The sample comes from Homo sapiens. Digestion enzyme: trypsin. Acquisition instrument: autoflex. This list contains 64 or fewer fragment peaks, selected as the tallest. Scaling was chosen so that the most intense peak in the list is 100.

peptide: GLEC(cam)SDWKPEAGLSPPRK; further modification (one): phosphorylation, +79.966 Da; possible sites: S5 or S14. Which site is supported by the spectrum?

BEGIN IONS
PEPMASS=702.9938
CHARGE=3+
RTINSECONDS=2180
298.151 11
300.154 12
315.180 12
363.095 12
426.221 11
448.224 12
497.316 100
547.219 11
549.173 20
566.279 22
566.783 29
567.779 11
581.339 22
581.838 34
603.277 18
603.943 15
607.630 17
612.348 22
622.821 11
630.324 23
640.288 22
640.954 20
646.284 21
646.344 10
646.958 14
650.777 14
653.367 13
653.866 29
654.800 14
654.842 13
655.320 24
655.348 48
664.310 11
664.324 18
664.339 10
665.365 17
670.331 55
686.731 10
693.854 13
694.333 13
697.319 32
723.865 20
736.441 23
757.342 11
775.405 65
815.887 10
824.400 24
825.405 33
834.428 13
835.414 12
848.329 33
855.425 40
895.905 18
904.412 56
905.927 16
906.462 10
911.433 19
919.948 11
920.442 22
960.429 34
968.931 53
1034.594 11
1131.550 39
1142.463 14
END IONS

The peptide is GLEC(cam)SDWKPEAGLS(ph)PPRK; the site is S14. Agreement with y11^2+ at 630.324, b7 at 848.329 and y10 at 1131.550 is found for S14 but not for S5.

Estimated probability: 99%
Fragment annotation:
y4: 497.316
y5: 664.324
y7: 834.428
y10: 1131.550
y10^2+: 566.279
y11^2+: 630.324
y14^2+: 824.400
y15^2+: 904.412
y15^3+: 603.277
y16^2+: 968.931
b3: 300.154
b5: 547.219
b7: 848.329
y7-H3PO4: 736.441
y11-H3PO4^2+: 581.339
y14-H3PO4^2+: 775.405
y14-NH3^2+: 815.887
y15-H3PO4^2+: 855.425
y15-NH3^2+: 895.905
y16-H3PO4^2+: 919.948
y16-NH3^2+: 960.429
precursor-H3PO4^3+: 670.331
precursor-NH3^3+: 697.319
internal WK: 315.180
internal C(cam)SD: 363.095
internal C(cam)SDW: 549.173
y10^2+ 13C: 566.783
y16-H3PO4^2+ 13C: 920.442